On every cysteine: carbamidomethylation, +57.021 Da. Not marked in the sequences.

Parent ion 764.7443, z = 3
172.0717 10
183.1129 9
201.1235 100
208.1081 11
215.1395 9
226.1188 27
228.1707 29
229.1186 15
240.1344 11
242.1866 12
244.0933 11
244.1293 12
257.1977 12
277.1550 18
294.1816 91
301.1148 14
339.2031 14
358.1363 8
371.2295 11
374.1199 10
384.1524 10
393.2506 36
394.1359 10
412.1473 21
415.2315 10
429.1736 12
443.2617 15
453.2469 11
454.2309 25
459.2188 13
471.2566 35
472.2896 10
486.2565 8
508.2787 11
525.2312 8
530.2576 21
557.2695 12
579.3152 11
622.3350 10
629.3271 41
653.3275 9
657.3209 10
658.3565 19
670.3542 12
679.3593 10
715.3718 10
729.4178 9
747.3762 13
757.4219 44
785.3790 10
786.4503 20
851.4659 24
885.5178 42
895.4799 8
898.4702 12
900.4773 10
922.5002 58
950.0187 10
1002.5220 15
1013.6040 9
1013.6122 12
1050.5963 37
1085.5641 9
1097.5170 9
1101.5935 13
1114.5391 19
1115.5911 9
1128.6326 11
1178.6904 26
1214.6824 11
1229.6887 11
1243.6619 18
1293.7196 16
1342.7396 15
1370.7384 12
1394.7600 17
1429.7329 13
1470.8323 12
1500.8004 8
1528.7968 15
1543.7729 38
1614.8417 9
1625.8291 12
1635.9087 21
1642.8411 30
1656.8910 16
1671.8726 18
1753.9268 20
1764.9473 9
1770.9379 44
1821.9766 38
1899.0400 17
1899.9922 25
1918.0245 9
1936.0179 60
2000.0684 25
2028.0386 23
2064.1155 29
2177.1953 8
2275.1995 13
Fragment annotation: 172.0717 = int. NG; 201.1235 = a2; 215.1395 = int. LT; 228.1707 = int. VK; 229.1186 = b2; 242.1866 = int. LK; 244.0933 = int. GEG; 244.1293 = int. DK; 257.1977 = int. KK; 277.1550 = y2-NH3; 294.1816 = y2; 301.1148 = int. NGE; 339.2031 = b3-H2O; 358.1363 = int. NGEG; 393.2506 = y3; 443.2617 = a4; 453.2469 = b4-H2O; 454.2309 = b4-NH3; 471.2566 = b4; 508.2787 = y4; 579.3152 = y5; 629.3271 = a6; 657.3209 = b6; 785.3790 = b8; 851.4659 = y8; 898.4702 = b9; 922.5002 = y9; 1050.5963 = y10; 1097.5170 = b11-NH3; 1114.5391 = b11; 1178.6904 = y11; 1293.7196 = y12; 1342.7396 = a13; 1370.7384 = b13; 1394.7600 = y13; 1500.8004 = a15; 1528.7968 = b15; 1635.9087 = y16; 1764.9473 = y17; 1821.9766 = y18; 1899.9922 = b19; 1936.0179 = y19; 2064.1155 = y20; 2177.1953 = y21
Matches: {"DLKNGEGALTDKKASGKADVKF": "confident"}
Mods: none
Elemental formula: C99H166N28O34
Intensity explained: 54%
Backbone bonds with an ion: 18 of 21
Taxon: Caenorhabditis elegans
Neutral mass: 2291.211 Da

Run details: Species sampled: Caenorhabditis elegans. Recorded for this sample: strain: syp-4::ha(ie29); gfp::cosa-1(meIs8); genotype: HA-tagged SYP-4, GFP-tagged COSA-1; material: meiotic nuclei from germline; time: young adult (48 hours after L1); medium: peptone-enriched nematode growth medium with E. coli OP50; treatment: bait: anti-HA antibody (SYP-4::HA); extract: anti-HA immunoprecipitation, in-gel digestion. The digestion used chymotrypsin.